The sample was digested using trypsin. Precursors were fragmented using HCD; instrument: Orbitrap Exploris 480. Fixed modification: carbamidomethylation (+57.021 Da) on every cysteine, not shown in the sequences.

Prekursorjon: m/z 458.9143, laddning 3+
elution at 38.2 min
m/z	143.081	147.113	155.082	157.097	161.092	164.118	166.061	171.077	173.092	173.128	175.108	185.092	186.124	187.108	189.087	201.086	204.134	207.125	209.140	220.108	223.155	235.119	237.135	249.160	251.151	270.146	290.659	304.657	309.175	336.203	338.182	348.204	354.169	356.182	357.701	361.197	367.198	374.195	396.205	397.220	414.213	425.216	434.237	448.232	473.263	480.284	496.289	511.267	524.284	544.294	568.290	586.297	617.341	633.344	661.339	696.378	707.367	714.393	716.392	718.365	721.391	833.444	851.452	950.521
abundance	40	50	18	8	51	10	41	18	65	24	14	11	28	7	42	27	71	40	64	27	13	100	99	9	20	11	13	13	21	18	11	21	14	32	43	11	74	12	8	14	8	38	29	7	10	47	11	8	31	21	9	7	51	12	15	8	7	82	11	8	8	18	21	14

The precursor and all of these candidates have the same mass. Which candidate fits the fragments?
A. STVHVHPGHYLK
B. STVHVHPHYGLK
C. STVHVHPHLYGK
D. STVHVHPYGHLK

Choice C (STVHVHPHLYGK). The b and y ions that match come to 12 for A, 14 for B, 16 for C and 12 for D.

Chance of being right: 0.99
Peak identities: 147.11 (y1), 161.09 (a2), 171.08 (b2-H2O), 186.12 (y2-H2O), 187.11 (y2-NH3), 189.09 (b2), 204.13 (y2), 207.13 (internal-HP-CO), 209.14 (internal-VH-CO), 223.16 (internal-HL-CO), 235.12 (internal-HP), 237.14 (internal-VH), 251.15 (internal-HL), 270.15 (b3-H2O), 309.18 (y5^2), 336.20 (internal-VHV), 338.18 (internal-TVH), 348.20 (internal-PHL), 357.70 (y6^2), 367.20 (y3), 374.20 (internal-HVH), 397.22 (a4), 414.21 (internal-HLY), 425.22 (b4), 448.23 (b8^2), 473.26 (internal-VHVH), 480.28 (y4), 496.29 (a5), 511.27 (internal-PHLY), 524.28 (b5), 544.29 (y9^2), 568.29 (internal-PHLYG), 617.34 (y5), 633.34 (a6), 661.34 (b6), 714.39 (y6), 851.45 (y7), 950.52 (y8)